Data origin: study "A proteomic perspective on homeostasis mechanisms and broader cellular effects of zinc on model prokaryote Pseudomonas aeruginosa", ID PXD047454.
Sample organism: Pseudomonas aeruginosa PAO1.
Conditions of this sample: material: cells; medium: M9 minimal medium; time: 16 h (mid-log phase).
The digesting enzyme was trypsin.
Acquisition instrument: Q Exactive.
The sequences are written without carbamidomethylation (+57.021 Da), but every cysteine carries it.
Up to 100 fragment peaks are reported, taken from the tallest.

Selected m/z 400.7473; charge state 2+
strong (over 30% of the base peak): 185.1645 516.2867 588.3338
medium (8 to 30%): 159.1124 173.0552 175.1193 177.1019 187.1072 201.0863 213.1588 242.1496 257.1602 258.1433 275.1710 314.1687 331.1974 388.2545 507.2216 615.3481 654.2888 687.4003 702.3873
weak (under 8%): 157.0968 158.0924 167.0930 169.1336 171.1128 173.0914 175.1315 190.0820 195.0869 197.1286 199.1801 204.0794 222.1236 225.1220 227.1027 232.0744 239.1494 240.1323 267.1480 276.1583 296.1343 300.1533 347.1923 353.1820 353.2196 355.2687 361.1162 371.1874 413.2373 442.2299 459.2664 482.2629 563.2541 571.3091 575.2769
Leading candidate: LVAELQK
Certainty: 80%
Competing matches: none
Neutral mass: 799.480 Da
Fragment annotation: 171.1128 [VA internal], 173.0914 [AE-CO internal], 185.1645 [a2], 201.0863 [AE internal], 213.1588 [b2], 242.1496 [LQ internal], 257.1602 [y2-H2O], 258.1433 [y2-NH3], 275.1710 [y2], 300.1533 [VAE internal], 314.1687 [AEL internal], 388.2545 [y3], 413.2373 [b4], 442.2299 [AELQ internal], 571.3091 [y5-NH3], 588.3338 [y5], 687.4003 [y6]